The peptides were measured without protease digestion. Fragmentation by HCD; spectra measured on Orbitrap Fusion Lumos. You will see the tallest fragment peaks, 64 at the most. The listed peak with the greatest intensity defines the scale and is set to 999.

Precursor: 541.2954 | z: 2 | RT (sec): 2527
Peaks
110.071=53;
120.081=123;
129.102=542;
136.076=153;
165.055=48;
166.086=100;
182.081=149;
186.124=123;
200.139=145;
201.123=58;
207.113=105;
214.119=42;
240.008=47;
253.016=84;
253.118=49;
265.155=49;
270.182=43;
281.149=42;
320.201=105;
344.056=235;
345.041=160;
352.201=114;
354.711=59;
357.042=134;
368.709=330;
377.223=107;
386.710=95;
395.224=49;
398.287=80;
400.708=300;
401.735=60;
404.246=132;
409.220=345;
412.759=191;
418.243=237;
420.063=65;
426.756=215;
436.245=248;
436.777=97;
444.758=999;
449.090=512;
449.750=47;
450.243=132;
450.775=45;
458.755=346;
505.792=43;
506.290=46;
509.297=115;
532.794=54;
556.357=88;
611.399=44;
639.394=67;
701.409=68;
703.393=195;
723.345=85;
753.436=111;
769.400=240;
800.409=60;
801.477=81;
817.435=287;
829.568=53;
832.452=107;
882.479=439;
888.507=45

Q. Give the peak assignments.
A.
mz,ion
166.086,y1
265.155,y2
398.287,b3
556.357,b5
703.393,b6
352.201,b6^2+
817.435,b7
409.220,b7^2+
458.755,b8^2+
639.394,b6-64
753.436,b7-64
800.409,b7-17
400.708,b7-17^2+
449.750,b8-18^2+
450.243,b8-17^2+
509.297,precursor-64^2+
120.081,imm. F

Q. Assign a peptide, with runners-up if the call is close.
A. RKISAM(ox)NVF - high, 99%